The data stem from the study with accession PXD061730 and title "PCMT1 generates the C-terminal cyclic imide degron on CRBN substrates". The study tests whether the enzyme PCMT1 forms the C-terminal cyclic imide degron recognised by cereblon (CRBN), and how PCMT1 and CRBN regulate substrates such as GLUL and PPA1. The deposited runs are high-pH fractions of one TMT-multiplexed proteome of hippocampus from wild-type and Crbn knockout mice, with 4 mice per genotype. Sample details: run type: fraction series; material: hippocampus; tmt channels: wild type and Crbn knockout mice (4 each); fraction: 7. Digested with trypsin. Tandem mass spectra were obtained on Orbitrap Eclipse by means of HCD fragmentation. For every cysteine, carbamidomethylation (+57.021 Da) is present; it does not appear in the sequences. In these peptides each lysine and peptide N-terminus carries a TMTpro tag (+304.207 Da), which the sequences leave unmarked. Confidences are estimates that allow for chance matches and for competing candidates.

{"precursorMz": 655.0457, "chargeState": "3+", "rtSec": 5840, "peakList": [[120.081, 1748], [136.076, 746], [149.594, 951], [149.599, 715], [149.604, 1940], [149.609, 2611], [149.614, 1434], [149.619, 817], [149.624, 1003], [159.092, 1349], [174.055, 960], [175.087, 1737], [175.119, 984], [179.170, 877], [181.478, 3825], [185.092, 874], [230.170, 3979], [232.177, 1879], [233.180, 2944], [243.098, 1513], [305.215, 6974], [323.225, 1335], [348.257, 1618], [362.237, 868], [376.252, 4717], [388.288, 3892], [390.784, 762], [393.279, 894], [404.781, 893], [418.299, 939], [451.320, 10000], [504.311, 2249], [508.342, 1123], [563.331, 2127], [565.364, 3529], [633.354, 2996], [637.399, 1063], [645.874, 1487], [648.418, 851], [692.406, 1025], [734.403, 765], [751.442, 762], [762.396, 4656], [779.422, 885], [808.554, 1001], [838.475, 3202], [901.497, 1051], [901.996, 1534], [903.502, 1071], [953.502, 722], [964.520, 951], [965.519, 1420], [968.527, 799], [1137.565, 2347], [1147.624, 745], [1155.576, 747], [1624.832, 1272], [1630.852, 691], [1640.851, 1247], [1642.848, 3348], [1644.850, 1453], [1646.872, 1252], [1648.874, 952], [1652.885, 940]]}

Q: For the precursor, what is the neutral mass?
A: It comes to 1962.115 Da, via (m/z − 1.00728) × 3.

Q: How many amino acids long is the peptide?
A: A total of 8 residues.

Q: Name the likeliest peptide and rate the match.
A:
  AKW[Oxidation]DSWNK (confidence 90%)

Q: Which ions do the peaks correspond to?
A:
451.320	y1
565.364	y2
751.442	y3
838.475	y4
953.502	y5
1155.576	y6
376.252	b1
808.554	b2
404.781	b2^2+
563.331	b4^2+
1137.565	y6-H2O
348.257	a1
159.092	immonium W
305.215	cleaved tag

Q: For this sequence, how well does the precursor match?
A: The calculated m/z is 655.0454, so the error is +0.4 ppm.

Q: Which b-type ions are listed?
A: b1, b2 and b4.